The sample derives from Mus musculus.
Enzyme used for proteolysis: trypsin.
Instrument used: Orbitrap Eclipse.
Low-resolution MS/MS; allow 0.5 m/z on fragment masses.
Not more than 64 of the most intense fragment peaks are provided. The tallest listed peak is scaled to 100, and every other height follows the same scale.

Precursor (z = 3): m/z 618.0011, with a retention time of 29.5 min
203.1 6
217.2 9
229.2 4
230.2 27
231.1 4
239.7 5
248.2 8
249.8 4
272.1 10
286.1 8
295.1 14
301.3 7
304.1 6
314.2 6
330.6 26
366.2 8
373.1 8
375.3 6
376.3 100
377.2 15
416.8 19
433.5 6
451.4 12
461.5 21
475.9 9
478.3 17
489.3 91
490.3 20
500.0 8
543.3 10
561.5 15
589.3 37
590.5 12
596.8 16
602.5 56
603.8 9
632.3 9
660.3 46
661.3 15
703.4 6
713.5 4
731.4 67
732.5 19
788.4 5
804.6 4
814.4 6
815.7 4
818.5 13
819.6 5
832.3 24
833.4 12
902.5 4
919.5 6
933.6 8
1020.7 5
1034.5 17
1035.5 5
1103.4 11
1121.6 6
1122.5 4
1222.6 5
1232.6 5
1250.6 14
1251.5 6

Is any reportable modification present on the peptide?
Yes, it has a TMT 6/10/11-plex tag on the N-terminus, carbamidomethylation on C2 and a TMT 6/10/11-plex tag on K13.

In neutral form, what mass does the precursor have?
1850.981 Da, the result of (m/z minus 1.00728) times 3.

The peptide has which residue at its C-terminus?
Lysine, i.e. K.

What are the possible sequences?
(tmt)-AC(cam)QAATSDSELLK(tmt), probability 99%

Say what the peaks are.
y1 = 376.3, y2 = 489.3, b5 or y4 = 731.4, y3 = 602.5, b4 = 660.3, b3 = 589.3, b6 = 832.3, y2 isotope = 490.3, b6^2 = 416.8, b8 = 1034.5, y9^2 = 596.8, b4 isotope = 661.3, y8^2 or b9^2 = 561.5, y1 isotope = 377.2, b10 = 1250.6, b3^2 = 295.1, y5 = 818.5, b6 isotope = 833.4, b7-H2O^2 = 451.4, b3 isotope = 590.5, y10^2 or a4 = 632.3, y4^2 or b5^2 = 366.2, y6 = 933.6, b1 = 301.3, b6-H2O = 814.4, a5 = 703.4, b7 = 919.5, b10 isotope = 1251.5, y5 isotope = 819.6, y7 = 1020.7, b8 isotope = 1035.5, b10-H2O = 1232.6, b7-NH3 = 902.5

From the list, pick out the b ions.
b1, b3, b4, b6, b7, b8 and b10.

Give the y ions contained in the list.
y1, y2, y3, y5, y6, y7 and y9.

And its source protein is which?
Talin-2 (Tln2, Q71LX4), residues 757 to 769.

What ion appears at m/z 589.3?
It is b3 at m/z 589.3: the first 3 residues (ACQ), charge 1+.